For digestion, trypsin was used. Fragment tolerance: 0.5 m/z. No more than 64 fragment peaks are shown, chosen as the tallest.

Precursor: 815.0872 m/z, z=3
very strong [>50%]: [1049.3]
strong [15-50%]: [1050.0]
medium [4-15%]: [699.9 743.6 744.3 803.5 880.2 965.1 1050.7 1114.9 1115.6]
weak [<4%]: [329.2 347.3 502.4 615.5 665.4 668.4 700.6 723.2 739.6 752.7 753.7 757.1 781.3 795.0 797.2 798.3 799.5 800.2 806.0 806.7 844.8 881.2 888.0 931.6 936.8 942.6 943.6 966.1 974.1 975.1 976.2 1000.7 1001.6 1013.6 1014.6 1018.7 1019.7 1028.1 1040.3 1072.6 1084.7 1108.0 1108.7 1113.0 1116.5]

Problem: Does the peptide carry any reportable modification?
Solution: No modification to report.

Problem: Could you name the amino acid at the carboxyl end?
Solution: R (arginine).

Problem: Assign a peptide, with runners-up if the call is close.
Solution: {"NTMPAGIAGADDEKASGIELIITR": "99%"}

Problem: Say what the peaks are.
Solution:
699.9 → y21+++
743.6 → y22+++
844.8 → y16++
880.2 → y17++
965.1 → y19++
1000.7 → y20++
1049.3 → y21++
1114.9 → y22++

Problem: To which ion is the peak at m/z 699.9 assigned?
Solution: m/z 699.9 is identified as y21+++, representing the last 21 residues (PAGIAGADDEKASGIELIITR), charge 3+.

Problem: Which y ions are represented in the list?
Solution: y16, y17, y19, y20, y21 and y22.